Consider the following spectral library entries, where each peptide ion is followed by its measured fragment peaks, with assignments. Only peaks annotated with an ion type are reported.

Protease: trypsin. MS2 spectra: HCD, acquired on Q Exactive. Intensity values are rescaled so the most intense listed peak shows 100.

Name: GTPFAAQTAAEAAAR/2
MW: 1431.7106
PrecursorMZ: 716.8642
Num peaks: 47
101.071 2 immonium Q
120.081 4 immonium F
131.082 3 a2
159.077 4 b2
173.092 3 internal TA
175.119 8 y1
217.134 31 internal PF-CO
228.135 1 a3
238.118 8 b3-H2O
245.128 24 internal PF
246.156 3 y2
256.129 3 b3
301.151 2 internal AQT
316.165 25 internal PFA
317.193 3 y3
375.200 4 a4
385.186 2 b4-H2O
387.202 14 internal PFAA
388.233 9 y4
403.197 4 b4
446.240 3 a5
456.223 14 b5-H2O
474.236 8 b5
515.261 10 internal PFAAQ
517.276 8 y5
527.261 10 b6-H2O
545.273 5 b6
580.295 2 y12-H2O++
588.310 19 y6
616.313 4 internal PFAAQT
628.823 15 y13-H2O++
637.828 100 y13++
655.319 4 b7-H2O
659.348 27 y7
707.855 10 precursor-H2O++
756.363 2 b8-H2O
760.394 40 y8
774.378 3 b8
870.446 5 y9-H2O
871.435 5 y9-NH3
888.453 40 y9
941.474 3 y10-H2O
942.465 3 y10-NH3
959.491 53 y10
1030.529 44 y11
1177.597 11 y12
1274.649 5 y13
Confidence in the match: 0.99

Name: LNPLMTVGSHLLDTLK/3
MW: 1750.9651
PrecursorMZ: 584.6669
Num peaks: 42
129.102 14 y1-H2O
130.086 12 y1-NH3
147.113 23 y1
173.129 11 internal TV-CO
183.113 52 internal TV-H2O
183.149 70 internal PL-CO
199.181 10 internal LL-CO
200.140 45 a2
201.124 9 internal TV
211.108 38 b2-NH3
211.144 61 internal PL
212.102 12 internal NP
215.139 7 internal TL
227.175 9 internal LL
228.134 87 b2
233.095 4 internal MT
240.135 7 internal TVG-H2O
258.146 6 internal TVG
260.197 6 y2
286.176 7 y5-H2O++
325.187 10 b3
342.182 14 internal PLM
361.244 22 y3
443.230 14 internal PLMT
476.269 12 y4
492.281 13 y9++
508.954 100 y14+++
541.813 23 y10++
546.965 4 y15+++
589.355 12 y5
592.339 34 y11++
648.853 11 y12-H2O++
657.858 91 y12++
702.442 14 y6
714.400 38 y13++
753.923 9 y14-H2O++
762.926 85 y14++
926.522 11 y8
983.554 57 y9
1082.620 22 y10
1183.669 29 y11
1314.712 22 y12
Confidence in the match: 0.90

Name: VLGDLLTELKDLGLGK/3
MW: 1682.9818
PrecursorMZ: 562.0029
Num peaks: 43
129.102 6 y1-H2O
130.086 2 y1-NH3
147.113 4 y1
171.113 1 internal LG
185.165 77 a2
186.123 3 y2-H2O
199.181 2 internal LL-CO
204.134 16 y2
213.160 20 b2
227.175 2 internal LL
229.118 2 internal DL
231.098 1 internal TE
270.181 1 b3
286.140 27 internal LGD
317.218 3 y3
344.183 1 internal LTE
353.219 1 internal ELK-H2O
371.230 5 internal ELK
374.240 5 y4
385.207 1 b4
399.224 7 internal LGDL
422.268 1 y8++
472.276 1 y13+++
477.787 1 y9-H2O++
487.324 12 y5
528.979 1 y15+++
537.314 10 y10++
584.848 1 y11-H2O++
593.856 13 y11++
602.351 8 y6
641.399 2 y12-H2O++
650.398 14 y12++
707.910 7 y13++
727.417 7 y14-H2O++
730.446 10 y7
736.422 100 y14++
783.958 2 y15-H2O++
792.964 33 y15++
843.529 11 y8
972.571 12 y9
1055.603 2 y10-H2O
1073.620 27 y10
1186.704 7 y11
Confidence in the match: 0.99

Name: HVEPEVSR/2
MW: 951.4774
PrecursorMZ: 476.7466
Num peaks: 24
70.066 11 immonium P
72.082 9 immonium V
102.055 2 immonium E
110.072 100 immonium H
112.087 1 immonium R-NH3
158.092 3 y1-NH3
175.119 13 y1
187.108 2 internal VS
201.124 1 internal VE-CO
209.140 88 a2
229.118 1 internal VE
237.135 71 b2
245.124 2 y2-NH3
262.149 1 y2
294.160 3 y5++
348.167 32 b3-H2O
361.219 7 y3
366.177 11 b3
467.741 8 precursor-H2O++
587.315 62 y5
592.266 1 b5
698.348 8 y6-H2O
716.358 87 y6
815.425 38 y7
Confidence in the match: 0.99